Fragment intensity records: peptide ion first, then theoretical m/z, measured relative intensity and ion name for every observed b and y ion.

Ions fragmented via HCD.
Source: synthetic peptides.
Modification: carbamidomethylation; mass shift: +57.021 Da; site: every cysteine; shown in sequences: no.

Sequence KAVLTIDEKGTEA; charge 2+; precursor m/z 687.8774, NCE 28
412.292 (1000) b4
963.463 (880) y9
643.354 (842) b12²⁺
299.208 (763) b3
1076.547 (599) y10
749.331 (519) y7
634.304 (504) y6
862.415 (459) y8
741.451 (397) b7
1175.615 (387) y11
626.424 (386) b6
200.139 (381) b2
513.340 (381) b5
578.832 (311) b11²⁺
1246.652 (292) y12
505.262 (283) y5
870.493 (176) b8
998.588 (175) b9
219.098 (133) y2
377.167 (99) y4
320.145 (90) y3
1156.657 (88) b11
1055.609 (74) b10
528.308 (47) b10²⁺
588.311 (22) y11²⁺
499.798 (21) b9²⁺
538.777 (14) y10²⁺
482.235 (12) y9²⁺

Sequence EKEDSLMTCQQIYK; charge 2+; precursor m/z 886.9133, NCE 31
310.176 (1000) y2
1071.496 (920) y8
940.456 (913) y7
387.187 (429) b3
839.408 (420) y6
1515.682 (410) y12
1386.639 (386) y11
1271.612 (385) y10
147.113 (329) y1
1184.580 (328) y9
423.260 (273) y3
258.145 (265) b2
502.214 (246) b4
822.392 (239) y13²⁺
551.319 (196) y4
833.371 (189) b7
702.330 (183) b6
679.377 (166) y5
1350.566 (120) b11
1463.651 (115) b12
589.246 (90) b5
934.419 (83) b8
1094.449 (81) b9
675.787 (64) b11²⁺
813.861 (62) b13²⁺
758.345 (50) y12²⁺
1222.508 (49) b10
732.329 (34) b12²⁺
611.758 (32) b10²⁺
1626.714 (30) b13

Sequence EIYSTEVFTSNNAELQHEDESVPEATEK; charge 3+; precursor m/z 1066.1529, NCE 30
674.336 (1000) y6
243.134 (242) b2
1114.501 (226) y20²⁺
1188.035 (186) y21²⁺
448.240 (138) y4
377.203 (134) y3
1237.570 (123) y22²⁺
1063.977 (117) y19²⁺
406.197 (115) b3
1370.607 (69) y12
723.320 (56) b6
577.283 (47) y5
1020.461 (41) y18²⁺
1233.548 (40) y11
147.113 (36) y1
276.155 (33) y2

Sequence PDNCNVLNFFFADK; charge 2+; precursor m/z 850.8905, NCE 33
1001.509 (1000) y8
480.245 (725) y4
888.425 (613) y7
327.130 (523) b3
774.382 (493) y6
333.177 (477) y3
213.087 (466) b2
627.314 (463) y5
147.113 (450) y1
262.140 (384) y2
1214.620 (300) y10
1100.578 (243) y9
487.161 (223) b4
927.399 (207) b8
1374.651 (159) y11

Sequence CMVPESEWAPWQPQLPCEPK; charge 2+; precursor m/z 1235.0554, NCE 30
968.487 (1000) y8
630.292 (935) y5
1379.678 (665) y11
292.078 (427) b2
391.147 (316) b3
1450.715 (164) y12
244.166 (148) y2
1090.433 (145) b9
1019.396 (76) b8
743.376 (74) y6
833.317 (42) b7
1636.794 (42) y13
1039.986 (37) y17²⁺
1096.546 (33) y9

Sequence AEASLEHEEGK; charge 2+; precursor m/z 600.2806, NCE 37
201.087 (1000) b2
599.278 (442) y5
928.437 (347) y8
999.474 (309) y9
204.134 (259) y2
728.321 (237) y6
500.241 (213) y9²⁺
147.113 (185) y1
841.405 (156) y7
462.219 (150) y4
272.124 (120) b3

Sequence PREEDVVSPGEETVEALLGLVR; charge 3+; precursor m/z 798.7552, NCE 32
870.541 (1000) y8
912.442 (806) b8
825.410 (618) b7
444.293 (597) y4
741.498 (521) y7
969.609 (423) y9
557.377 (414) y5
726.342 (368) b6
670.461 (330) y6
1070.657 (290) y10
741.912 (275) y14²⁺
627.273 (232) b5
713.328 (177) b13²⁺
827.384 (149) b15²⁺
175.119 (148) y1
1199.699 (144) y11
862.902 (133) b16²⁺
1195.559 (129) b11
1324.602 (113) b12
387.271 (92) y3
1482.816 (91) y14
274.187 (77) y2
785.428 (75) y15²⁺
1066.516 (75) b10
1385.763 (73) y13
662.804 (72) b12²⁺
456.725 (58) b8²⁺
512.246 (48) b4
1425.649 (47) b13
505.251 (45) b9²⁺
598.283 (35) b11²⁺

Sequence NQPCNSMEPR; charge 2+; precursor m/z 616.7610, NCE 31
990.413 (1000) y8
495.710 (430) y8²⁺
272.172 (220) y2
733.330 (210) y6
243.109 (188) b2
893.360 (93) y7
619.287 (48) y5
175.119 (33) y1
532.255 (28) y4
447.184 (27) y7²⁺
401.214 (23) y3

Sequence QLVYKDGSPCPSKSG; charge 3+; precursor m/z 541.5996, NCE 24
366.671 (1000) y7²⁺
475.251 (972) y5
691.324 (628) y13²⁺
641.790 (376) y12²⁺
732.334 (197) y7
635.282 (191) y6
747.867 (158) y14²⁺
238.129 (151) y5²⁺
242.150 (134) b2
560.259 (89) y11²⁺
163.071 (87) y2
341.218 (75) b3
891.457 (64) b8

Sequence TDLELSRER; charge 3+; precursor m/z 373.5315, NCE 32
451.756 (1000) y7²⁺
509.270 (671) y8²⁺
395.214 (271) y6²⁺
330.693 (237) y5²⁺
175.119 (187) y1
217.082 (110) b2
304.162 (33) y2
274.151 (31) y4²⁺
660.379 (26) y5
547.295 (24) y4
815.426 (15) b7
789.421 (13) y6
330.166 (9) b3
230.635 (6) y3²⁺

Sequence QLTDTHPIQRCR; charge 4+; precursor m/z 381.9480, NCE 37
415.227 (1000) y6²⁺
534.280 (115) y8²⁺
483.756 (107) y7²⁺
366.700 (103) y5²⁺
175.119 (101) y1
591.793 (55) y9²⁺
335.150 (53) y2
829.446 (45) y6
322.840 (41) y7³⁺
310.158 (32) y4²⁺
559.272 (29) b5
619.309 (25) y4
466.242 (20) y11³⁺
642.317 (17) y10²⁺
242.150 (14) b2
732.393 (14) y5
277.154 (13) y6³⁺
491.251 (9) y3
356.522 (9) y8³⁺
453.738 (5) b8²⁺

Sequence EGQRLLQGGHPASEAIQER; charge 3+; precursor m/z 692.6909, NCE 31
1000.506 (1000) y9
939.501 (442) b9
538.783 (438) b10²⁺
500.757 (387) y9²⁺
1076.560 (371) b10
832.416 (348) y7
903.453 (248) y8
616.341 (140) y5
175.119 (109) y1
745.384 (81) y6
697.399 (75) b6
825.458 (73) b7
766.384 (63) b15²⁺
622.828 (56) b12²⁺
730.866 (55) b14²⁺
746.879 (44) y14²⁺
545.304 (43) y4
569.286 (43) y10²⁺
666.344 (40) b13²⁺
626.307 (39) y12²⁺
882.479 (36) b8
587.310 (32) b11²⁺
803.421 (30) y15²⁺
822.926 (28) b16²⁺
432.220 (27) y3
471.231 (27) b4